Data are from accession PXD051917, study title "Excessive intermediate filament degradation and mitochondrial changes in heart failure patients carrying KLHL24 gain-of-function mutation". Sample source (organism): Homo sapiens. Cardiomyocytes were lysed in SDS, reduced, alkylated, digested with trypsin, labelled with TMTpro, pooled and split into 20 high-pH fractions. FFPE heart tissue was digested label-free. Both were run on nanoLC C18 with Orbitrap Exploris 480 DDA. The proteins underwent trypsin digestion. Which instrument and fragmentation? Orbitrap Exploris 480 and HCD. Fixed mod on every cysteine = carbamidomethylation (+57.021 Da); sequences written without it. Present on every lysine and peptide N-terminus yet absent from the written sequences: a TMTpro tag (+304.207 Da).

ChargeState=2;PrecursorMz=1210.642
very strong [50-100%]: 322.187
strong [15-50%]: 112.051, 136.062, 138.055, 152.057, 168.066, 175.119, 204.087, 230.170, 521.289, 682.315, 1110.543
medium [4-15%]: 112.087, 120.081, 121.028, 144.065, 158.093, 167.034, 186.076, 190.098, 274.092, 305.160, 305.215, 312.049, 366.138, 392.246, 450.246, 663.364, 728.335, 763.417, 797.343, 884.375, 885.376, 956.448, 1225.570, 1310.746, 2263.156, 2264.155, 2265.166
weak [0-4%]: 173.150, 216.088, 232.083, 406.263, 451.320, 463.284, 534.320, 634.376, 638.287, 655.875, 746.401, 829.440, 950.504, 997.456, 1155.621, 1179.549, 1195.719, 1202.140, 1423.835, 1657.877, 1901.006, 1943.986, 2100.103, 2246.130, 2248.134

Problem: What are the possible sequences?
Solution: TDLEKDIISDTSGDFR
Est. probability: 99%

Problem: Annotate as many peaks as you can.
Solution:
R-NH3 immonium: 112.087
F immonium: 120.081
y1-NH3: 158.093
y1: 175.119
y2-NH3: 305.160
cleaved tag: 305.215
y2: 322.187
b1: 406.263
b2: 521.289
b3: 634.376
y6: 682.315
b4: 763.417
y7: 797.343
y12++: 829.440
y8: 884.375
y8 M+1: 885.376
y14++: 950.504
y9: 997.456
y10: 1110.543
b5: 1195.719
prec-NH3++: 1202.140
y11: 1225.570
b6: 1310.746
b7: 1423.835
y12: 1657.877
Apparently also in the isolation window: SAAEM[Oxidation]YGSSFDLDYDFQR [z=2] - y3 450.246, b2 463.284, b3 534.320, b4 663.364, y5 728.335, y7 956.448